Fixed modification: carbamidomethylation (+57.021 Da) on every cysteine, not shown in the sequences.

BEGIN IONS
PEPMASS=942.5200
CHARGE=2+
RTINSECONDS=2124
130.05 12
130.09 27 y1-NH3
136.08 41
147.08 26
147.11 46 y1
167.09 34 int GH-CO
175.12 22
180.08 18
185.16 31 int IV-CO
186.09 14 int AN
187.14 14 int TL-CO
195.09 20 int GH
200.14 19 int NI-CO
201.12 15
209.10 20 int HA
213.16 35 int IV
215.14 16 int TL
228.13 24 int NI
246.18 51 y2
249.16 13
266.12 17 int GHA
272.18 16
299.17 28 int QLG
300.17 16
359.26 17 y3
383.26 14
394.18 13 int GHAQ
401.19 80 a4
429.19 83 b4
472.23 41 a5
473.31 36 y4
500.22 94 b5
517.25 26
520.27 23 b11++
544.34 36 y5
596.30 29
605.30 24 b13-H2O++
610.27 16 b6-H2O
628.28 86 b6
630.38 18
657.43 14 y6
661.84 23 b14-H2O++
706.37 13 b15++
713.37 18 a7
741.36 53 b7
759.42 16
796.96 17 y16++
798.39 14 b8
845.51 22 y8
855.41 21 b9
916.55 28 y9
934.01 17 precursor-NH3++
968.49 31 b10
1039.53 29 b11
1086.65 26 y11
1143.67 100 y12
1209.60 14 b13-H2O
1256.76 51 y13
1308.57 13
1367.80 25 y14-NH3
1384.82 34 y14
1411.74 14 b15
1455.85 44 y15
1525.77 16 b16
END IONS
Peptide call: SFGHAQLGGLASTLANIVK
Probability: 99%
Other possibilities: none found
Modifications: none
Formula: C84H138N24O25
From protein: Pyrophosphate--fructose 6-phosphate 1-phosphotransferase (pfp, A3DCA6)
Location: 268-286
Measured neutral mass: 1883.025 Da
Peptide ends: one end was not made by the enzyme

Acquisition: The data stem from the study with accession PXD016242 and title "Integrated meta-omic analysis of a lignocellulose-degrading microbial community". The sample: organism: SEM1b microbial consortium (Ruminiclostridium thermocellum, Coprothermobacter proteolyticus, Methanothermobacter thermautotrophicus and others); material: cells from culture; medium: spruce cellulose medium; time: 18 h. Enzyme used for proteolysis: trypsin. The mass spectrometer used was Q Exactive, with HCD as the fragmentation method.